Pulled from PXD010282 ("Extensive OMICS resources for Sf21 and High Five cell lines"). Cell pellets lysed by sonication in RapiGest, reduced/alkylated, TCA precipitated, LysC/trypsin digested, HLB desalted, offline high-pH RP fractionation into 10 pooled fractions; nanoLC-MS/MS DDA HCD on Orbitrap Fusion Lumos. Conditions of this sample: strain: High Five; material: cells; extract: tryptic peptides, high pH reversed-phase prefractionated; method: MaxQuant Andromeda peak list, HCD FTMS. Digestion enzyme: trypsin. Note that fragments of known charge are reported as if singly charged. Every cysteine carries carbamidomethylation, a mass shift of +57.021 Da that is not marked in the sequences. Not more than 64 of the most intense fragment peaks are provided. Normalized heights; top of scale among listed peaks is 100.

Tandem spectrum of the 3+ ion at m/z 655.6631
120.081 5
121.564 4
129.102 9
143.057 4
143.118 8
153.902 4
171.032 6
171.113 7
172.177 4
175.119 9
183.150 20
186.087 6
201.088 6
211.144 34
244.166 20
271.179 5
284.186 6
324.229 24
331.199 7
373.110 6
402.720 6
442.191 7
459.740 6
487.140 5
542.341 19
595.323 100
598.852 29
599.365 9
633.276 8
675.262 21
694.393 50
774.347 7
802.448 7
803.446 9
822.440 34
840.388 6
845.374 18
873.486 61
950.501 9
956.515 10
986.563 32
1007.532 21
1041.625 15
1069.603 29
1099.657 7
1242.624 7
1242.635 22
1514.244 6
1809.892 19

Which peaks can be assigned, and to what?
y1 at 175.12 | y5 at 595.32 | y6 at 694.39 | y7 at 822.44 | y8 at 950.50 | y9 at 1007.53 | b2 at 171.11 | b6 at 675.26 | b7 at 774.35 | b8 at 845.37 | y2-NH3 at 271.18 | y7-H2O^2+ at 402.72 | a2 at 143.12

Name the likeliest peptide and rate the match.
VAEEMDVALGQQVGYSIR 99%

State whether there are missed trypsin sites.
Zero missed sites.

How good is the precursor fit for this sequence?
With a calculated m/z of 655.6631, the error comes to +0.1 ppm.

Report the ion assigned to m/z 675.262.
m/z 675.262: b6, the first 6 residues (VAEEMD), charge 1+.